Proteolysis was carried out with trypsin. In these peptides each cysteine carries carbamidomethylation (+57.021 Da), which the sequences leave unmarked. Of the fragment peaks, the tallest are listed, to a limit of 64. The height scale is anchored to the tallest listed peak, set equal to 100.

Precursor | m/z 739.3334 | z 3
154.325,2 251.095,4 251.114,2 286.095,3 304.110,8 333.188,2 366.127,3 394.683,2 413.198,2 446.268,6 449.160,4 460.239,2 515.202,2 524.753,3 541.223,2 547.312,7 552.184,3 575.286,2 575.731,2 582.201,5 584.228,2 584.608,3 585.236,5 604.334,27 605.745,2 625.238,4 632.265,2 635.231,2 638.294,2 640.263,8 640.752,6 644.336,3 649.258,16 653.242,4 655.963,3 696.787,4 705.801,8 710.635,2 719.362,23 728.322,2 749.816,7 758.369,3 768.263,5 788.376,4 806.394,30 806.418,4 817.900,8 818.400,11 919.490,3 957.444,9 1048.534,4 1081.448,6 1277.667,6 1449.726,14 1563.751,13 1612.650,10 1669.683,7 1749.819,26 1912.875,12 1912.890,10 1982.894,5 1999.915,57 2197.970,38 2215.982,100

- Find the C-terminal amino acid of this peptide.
  R = arginine.

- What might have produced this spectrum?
  SESYDADGNKTEISDGTLSAR
ID confidence: 0.99
Not ruled out: nothing close

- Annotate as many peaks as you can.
  304.110 -> b3, 333.188 -> y3, 366.127 -> internal-SYD, 446.268 -> y4, 449.160 -> b4-H2O, 460.239 -> y9++, 547.312 -> y5, 575.286 -> y11++, 575.731 -> b11-H2O++, 582.201 -> b5, 604.334 -> y6, 625.238 -> a6, 635.231 -> b6-H2O, 638.294 -> y18+++, 640.263 -> b12-H2O++, 640.752 -> b12-NH3++, 649.258 -> b12++, 653.242 -> b6, 696.787 -> b13-H2O++, 705.801 -> b13++, 719.362 -> y7, 768.263 -> b7, 788.376 -> y8-H2O, 806.394 -> y8, 817.900 -> y16++, 818.400 -> y16++ 13C, 919.490 -> y9, 1048.534 -> y10, 1277.667 -> y12, 1563.751 -> y15, 1612.650 -> b15, 1669.683 -> b16, 1749.819 -> y17, 1912.890 -> y18, 1982.894 -> y19-NH3, 1999.915 -> y19, 2215.982 -> precursor